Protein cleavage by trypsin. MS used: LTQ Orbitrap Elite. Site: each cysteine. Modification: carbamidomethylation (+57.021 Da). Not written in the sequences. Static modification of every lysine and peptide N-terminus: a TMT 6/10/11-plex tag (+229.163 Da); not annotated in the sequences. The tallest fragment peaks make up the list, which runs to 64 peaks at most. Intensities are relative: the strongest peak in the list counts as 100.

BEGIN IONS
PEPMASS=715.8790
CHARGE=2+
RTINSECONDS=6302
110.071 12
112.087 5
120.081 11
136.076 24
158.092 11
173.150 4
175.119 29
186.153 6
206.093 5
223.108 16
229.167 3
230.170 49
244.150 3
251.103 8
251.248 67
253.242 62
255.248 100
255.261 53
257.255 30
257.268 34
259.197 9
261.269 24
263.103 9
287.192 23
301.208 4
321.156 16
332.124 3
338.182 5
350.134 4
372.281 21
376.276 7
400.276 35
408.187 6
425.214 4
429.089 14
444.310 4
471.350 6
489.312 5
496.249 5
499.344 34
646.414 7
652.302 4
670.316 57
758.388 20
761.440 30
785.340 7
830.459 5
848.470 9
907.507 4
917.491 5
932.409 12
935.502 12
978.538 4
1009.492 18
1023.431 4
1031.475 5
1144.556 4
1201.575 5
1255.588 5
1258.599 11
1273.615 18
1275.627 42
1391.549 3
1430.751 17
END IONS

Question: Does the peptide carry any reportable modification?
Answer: Yes, the peptide has deamidation on N5.

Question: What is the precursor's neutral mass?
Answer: Neutral mass = 2 × (m/z − 1.00728) = 1429.743 Da.

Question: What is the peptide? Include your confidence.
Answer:
- GLVFN(+0.98)SSASYR (0.99)

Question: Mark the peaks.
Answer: 112.087 (imm R-NH3), 120.081 (imm F), 136.076 (imm Y), 158.092 (y_1-NH3), 175.119 (y_1), 230.170 (whole tag), 259.197 (a_1), 287.192 (b_1), 321.156 (y_2-NH3), 332.124 (internal FN(+0.98)S-H2O), 338.182 (y_2), 350.134 (internal FN(+0.98)S), 372.281 (a_2), 400.276 (b_2), 408.187 (y_3-NH3), 425.214 (y_3), 471.350 (a_3), 496.249 (y_4), 499.344 (b_3), 646.414 (b_4), 652.302 (y_6-H2O), 670.316 (y_6), 761.440 (b_5), 785.340 (y_7), 830.459 (b_6-H2O), 848.470 (b_6), 907.507 (a_7), 917.491 (b_7-H2O), 932.409 (y_8), 935.502 (b_7), 1031.475 (y_9), 1144.556 (y_10), 1430.751 (prec)

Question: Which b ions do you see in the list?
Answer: b1, b2, b3, b4, b5, b6 and b7.

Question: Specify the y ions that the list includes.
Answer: y1, y2, y3, y4, y6, y7, y8, y9 and y10.